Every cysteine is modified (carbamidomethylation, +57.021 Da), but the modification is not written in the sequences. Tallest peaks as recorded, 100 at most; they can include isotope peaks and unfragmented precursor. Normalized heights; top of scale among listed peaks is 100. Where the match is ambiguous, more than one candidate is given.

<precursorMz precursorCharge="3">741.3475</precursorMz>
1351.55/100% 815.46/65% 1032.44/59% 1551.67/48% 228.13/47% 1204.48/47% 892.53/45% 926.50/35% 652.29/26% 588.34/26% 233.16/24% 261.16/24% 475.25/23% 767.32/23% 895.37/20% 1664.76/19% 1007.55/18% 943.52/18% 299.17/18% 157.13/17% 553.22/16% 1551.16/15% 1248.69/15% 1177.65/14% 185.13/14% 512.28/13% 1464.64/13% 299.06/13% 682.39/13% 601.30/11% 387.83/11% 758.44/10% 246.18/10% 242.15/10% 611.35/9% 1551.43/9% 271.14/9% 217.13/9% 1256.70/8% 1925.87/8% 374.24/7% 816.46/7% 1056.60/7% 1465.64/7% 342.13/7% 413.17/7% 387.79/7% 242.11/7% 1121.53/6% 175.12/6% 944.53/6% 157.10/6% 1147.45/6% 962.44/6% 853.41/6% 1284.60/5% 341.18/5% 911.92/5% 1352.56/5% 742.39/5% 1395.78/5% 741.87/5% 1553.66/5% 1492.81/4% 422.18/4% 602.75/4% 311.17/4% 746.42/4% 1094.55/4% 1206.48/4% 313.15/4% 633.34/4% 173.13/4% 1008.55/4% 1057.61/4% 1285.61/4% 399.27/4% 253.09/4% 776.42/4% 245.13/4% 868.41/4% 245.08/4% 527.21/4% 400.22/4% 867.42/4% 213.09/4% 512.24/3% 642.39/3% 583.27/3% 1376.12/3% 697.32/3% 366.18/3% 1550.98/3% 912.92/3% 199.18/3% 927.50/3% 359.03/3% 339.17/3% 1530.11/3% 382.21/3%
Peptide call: (carb)-ALATSALSIFGDHQDVMSCR
Confidence: 80%
Could also be: anything else (confidence 20%)
Neutral mass: 2221.021 Da
Ion assignments: 157.13 (LA-CO internal), 175.12 (y1), 185.13 (LA internal), 228.13 (b2), 233.16 (IF-CO internal), 253.09 (DH internal), 261.16 (IF internal), 299.17 (b3), 382.21 (b4-H2O), 400.22 (b4), 422.18 (y3), 553.22 (y4), 602.75 (y10 2+), 652.29 (y5), 767.32 (y6), 895.37 (y7), 911.92 (y16 2+), 962.44 (y17 2+), 1032.44 (y8), 1147.45 (y9), 1204.48 (y10), 1351.55 (y11), 1352.56 (y11 13C), 1464.64 (y12), 1465.64 (y12 13C), 1551.67 (y13), 1664.76 (y14)

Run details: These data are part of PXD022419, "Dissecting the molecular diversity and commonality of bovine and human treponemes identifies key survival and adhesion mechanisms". Conditions of this sample: organism: Treponema phagedenis; material: cell pellet. Proteolytic enzyme: trypsin. The instrument in this experiment was Q Exactive.